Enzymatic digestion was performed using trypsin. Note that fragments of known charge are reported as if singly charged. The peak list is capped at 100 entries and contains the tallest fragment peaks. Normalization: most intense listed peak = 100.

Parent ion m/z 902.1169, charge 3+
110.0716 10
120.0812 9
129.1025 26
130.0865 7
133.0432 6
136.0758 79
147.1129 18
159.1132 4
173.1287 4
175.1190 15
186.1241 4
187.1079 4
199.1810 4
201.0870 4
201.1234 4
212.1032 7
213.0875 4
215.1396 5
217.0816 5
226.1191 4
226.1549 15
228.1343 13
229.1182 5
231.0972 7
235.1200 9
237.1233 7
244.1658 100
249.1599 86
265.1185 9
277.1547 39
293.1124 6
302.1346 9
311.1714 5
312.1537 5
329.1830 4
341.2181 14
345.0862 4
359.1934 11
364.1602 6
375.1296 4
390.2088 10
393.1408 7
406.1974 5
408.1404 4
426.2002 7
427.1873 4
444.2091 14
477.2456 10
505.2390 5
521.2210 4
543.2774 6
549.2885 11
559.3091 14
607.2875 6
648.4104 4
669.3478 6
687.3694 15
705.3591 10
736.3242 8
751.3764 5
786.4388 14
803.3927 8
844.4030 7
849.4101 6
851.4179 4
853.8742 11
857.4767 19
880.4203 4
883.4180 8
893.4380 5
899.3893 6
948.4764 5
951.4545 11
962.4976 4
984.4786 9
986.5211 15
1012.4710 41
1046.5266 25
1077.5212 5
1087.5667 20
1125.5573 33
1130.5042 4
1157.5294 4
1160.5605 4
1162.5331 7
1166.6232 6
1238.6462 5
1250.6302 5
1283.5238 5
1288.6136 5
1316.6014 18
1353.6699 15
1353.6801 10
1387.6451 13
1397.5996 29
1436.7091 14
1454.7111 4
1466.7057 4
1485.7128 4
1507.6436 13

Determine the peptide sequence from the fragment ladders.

The precursor at m/z 902.1169 with charge 3+ has a neutral mass of 2703.329 Da.

The y ions, taken from the C-terminus, build up from water plus a proton (19.018):
y1 147.1129: +128.0951 = K
y2 244.1658: +97.0529 = P
y3 359.1934: +115.0276 = D
y5 559.3091: +200.1157 = a gap, perhaps L/I + S, or T + V
y6 687.3694: +128.0603 = Q
y7 786.4388: +99.0694 = V
y8 857.4767: +71.0379 = A
y9 986.5211: +129.0444 = E
y10 1087.5667: +101.0456 = T
y11 1250.6302: +163.0635 = Y
y13 1466.7057: +216.0755 = a gap, perhaps D + T, or E + S
Difference between MH+ and the last y ion: 1237.63 = residues not identified by this step

b ladder from the N-terminus, baseline proton = 1.007:
b2 277.1547: +276.1474 = a gap, perhaps L/I + Y
b3 406.1974: +129.0427 = E
b4 521.2210: +115.0236 = D
b? 883.4180: +362.1970 = residues not identified by this step
b? 1012.4710: +129.0530 = E
b? 1125.5573: +113.0863 = L/I
b? 1238.6462: +113.0889 = L/I
b? 1353.6699: +115.0237 = D
b? 1454.7111: +101.0412 = T

What the steps support is (276.1474 Da)ED(362.1970 Da)ELLDTYTEAVQ(200.1157 Da)DPK; they leave the rest open. Leu and Ile weigh the same, so both are written L.

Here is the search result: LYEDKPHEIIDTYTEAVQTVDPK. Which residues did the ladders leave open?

The gap of 276.1474 is LY, calculated 276.147.
The gap of 362.1970 is KPH, calculated 362.207.
The gap of 200.1157 is TV, calculated 200.116.
Calculated mass 2703.328 Da; observed 2703.329 Da.

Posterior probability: 99%
Peak labels:
mz,ion
147.11,y(1)
244.17,y(2)
359.19,y(3)
559.31,y(5)
687.37,y(6)
786.44,y(7)
857.48,y(8)
986.52,y(9)
1087.57,y(10)
1250.63,y(11)
1466.71,y(13)
277.15,b(2)
406.20,b(3)
521.22,b(4)
883.42,b(7)
1012.47,b(8)
1125.56,b(9)
1238.65,b(10)
1353.67,b(11)
1454.71,b(12)
129.10,y(1)-H2O
130.09,y(1)-NH3
226.15,y(2)-H2O
669.35,y(6)-H2O
1436.71,b(12)-H2O
851.42,b(14)-NH3 2+
951.45,b(16)-NH3 2+
249.16,a(2)
984.48,a(8)
173.13,TV-CO internal
201.09,EA internal
201.12,TV internal
213.09,DP internal
217.08,DT internal
228.13,VQ internal
229.12,ID internal
231.10,TE internal
235.12,PH internal
237.12,TY-CO internal
265.12,TY internal
293.11,YE internal
302.13,TEA internal
311.17,VQT-H2O internal
312.15,VDP internal
329.18,VQT internal
364.16,PHE internal
408.14,YED internal
444.21,QTVD internal
477.25,PHEI internal
705.36,PHEIID internal
110.07,immonium H
136.08,immonium Y